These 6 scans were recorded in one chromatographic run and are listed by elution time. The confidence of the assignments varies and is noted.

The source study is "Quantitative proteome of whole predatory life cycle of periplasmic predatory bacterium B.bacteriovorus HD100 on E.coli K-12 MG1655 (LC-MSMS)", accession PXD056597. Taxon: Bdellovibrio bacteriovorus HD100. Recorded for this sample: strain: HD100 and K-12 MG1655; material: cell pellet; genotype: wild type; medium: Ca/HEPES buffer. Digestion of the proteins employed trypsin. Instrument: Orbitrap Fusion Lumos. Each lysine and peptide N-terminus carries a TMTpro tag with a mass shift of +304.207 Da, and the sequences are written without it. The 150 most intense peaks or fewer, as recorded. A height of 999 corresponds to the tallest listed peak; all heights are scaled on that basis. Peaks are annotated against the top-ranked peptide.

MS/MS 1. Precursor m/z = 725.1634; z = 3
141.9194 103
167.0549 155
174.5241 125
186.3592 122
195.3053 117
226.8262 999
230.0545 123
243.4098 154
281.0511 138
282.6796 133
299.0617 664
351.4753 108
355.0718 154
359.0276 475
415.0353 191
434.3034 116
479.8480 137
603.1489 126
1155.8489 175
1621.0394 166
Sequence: not identified
Measured neutral mass: 2172.468 Da

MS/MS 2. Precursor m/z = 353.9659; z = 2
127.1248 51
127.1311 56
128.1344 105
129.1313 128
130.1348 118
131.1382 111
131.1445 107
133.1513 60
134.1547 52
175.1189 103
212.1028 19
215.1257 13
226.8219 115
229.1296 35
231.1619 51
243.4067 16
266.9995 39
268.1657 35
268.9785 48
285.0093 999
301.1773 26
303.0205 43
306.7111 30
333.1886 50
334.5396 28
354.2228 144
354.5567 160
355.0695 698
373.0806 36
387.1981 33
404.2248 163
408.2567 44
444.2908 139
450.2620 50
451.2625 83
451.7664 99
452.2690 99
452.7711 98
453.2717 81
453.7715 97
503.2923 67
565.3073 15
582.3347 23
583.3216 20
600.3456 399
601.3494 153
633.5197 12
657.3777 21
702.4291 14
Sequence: not identified
Measured neutral mass: 705.917 Da

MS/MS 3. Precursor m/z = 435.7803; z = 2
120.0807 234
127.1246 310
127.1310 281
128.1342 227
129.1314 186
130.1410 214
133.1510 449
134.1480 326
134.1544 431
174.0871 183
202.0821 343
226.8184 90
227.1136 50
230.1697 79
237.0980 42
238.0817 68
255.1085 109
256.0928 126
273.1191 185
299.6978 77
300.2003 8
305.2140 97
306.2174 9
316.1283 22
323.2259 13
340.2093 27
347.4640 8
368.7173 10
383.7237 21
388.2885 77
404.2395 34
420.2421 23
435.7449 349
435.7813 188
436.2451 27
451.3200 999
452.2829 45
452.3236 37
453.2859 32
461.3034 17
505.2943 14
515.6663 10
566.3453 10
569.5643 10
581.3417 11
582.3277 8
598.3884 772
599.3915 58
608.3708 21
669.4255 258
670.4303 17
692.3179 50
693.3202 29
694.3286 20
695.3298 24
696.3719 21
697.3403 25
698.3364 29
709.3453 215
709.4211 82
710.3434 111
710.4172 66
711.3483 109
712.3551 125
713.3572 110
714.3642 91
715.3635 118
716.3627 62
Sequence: none found
Measured neutral mass: 869.546 Da

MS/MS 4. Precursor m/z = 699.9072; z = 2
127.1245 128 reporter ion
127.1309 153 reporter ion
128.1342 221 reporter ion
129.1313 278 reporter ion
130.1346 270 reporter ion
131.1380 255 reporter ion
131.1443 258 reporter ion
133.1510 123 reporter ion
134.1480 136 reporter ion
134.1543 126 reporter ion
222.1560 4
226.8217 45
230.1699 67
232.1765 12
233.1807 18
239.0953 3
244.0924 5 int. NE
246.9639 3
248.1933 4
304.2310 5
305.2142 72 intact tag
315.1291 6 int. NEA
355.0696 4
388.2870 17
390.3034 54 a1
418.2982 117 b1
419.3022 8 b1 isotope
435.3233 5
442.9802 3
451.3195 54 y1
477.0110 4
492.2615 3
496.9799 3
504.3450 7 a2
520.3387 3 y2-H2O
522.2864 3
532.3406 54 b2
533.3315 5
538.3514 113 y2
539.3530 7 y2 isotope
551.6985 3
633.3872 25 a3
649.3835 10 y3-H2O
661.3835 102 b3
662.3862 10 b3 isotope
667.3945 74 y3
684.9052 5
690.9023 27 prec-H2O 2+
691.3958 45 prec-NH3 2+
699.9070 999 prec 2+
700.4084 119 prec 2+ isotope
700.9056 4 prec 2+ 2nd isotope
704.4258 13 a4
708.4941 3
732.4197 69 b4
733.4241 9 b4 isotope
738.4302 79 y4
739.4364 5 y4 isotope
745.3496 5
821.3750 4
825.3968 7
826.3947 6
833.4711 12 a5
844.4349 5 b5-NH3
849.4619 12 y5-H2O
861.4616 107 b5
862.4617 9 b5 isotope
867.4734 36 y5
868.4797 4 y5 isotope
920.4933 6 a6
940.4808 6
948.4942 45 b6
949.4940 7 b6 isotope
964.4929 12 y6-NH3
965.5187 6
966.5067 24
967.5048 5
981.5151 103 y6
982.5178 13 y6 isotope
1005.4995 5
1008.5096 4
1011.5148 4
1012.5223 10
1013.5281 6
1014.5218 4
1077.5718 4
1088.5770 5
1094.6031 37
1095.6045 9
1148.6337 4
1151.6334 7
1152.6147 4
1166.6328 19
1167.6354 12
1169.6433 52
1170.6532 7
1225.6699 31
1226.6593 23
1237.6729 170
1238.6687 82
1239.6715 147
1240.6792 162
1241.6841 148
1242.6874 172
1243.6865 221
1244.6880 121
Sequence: LNEAESK [95%]
Modifications: only the fixed ones | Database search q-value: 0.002 | Organism: Bdellovibrio bacteriovorus | Measured neutral mass: 1397.800 Da | Residues whose order the peaks leave open: none

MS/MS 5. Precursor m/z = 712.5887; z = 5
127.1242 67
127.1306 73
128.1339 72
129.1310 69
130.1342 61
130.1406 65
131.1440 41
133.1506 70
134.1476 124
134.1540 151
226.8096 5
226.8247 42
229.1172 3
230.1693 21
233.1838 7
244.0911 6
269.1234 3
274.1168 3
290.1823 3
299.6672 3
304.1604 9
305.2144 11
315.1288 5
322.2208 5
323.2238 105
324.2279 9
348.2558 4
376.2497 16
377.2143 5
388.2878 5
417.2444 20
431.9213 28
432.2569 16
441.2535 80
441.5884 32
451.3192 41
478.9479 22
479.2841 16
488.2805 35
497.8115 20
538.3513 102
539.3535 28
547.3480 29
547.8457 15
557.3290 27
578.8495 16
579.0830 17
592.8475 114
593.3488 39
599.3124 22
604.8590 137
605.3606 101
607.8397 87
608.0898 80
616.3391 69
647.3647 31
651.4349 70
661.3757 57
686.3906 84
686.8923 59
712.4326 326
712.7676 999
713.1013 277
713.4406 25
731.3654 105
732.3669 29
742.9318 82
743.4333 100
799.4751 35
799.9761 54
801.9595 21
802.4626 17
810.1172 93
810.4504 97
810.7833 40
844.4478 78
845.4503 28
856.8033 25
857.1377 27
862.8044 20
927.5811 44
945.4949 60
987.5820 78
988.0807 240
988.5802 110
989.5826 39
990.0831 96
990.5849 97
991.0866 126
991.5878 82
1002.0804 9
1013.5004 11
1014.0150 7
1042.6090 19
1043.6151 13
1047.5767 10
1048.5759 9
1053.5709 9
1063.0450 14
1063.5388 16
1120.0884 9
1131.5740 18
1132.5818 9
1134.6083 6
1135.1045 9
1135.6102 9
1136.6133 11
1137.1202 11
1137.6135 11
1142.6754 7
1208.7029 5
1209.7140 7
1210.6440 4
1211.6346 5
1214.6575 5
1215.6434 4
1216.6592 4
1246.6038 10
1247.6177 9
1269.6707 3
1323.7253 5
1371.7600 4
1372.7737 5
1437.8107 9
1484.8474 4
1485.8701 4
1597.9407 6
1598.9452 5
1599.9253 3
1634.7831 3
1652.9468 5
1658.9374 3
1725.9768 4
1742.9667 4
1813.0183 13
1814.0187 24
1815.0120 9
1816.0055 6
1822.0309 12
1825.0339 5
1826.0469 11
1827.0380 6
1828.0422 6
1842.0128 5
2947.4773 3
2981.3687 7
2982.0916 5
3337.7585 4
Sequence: no reliable match
Measured neutral mass: 3557.907 Da

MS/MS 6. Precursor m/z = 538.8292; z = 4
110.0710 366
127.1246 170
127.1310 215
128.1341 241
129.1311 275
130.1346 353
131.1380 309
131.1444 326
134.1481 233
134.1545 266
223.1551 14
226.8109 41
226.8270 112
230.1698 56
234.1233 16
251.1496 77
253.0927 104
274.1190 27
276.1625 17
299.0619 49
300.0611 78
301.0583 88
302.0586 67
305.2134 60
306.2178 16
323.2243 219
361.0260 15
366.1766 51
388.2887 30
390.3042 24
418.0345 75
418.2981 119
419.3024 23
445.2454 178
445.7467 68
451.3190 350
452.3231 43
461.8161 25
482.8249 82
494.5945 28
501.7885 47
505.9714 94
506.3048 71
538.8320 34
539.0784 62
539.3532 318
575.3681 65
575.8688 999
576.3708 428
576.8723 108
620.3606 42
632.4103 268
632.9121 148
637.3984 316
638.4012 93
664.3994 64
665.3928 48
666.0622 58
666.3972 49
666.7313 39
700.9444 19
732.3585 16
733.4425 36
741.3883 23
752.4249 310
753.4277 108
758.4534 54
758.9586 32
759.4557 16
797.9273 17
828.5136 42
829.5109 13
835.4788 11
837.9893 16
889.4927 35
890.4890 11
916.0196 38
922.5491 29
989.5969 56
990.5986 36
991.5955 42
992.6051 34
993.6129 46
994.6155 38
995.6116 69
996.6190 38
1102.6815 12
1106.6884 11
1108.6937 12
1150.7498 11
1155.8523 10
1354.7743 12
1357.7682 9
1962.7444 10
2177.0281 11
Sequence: none found
Measured neutral mass: 2151.288 Da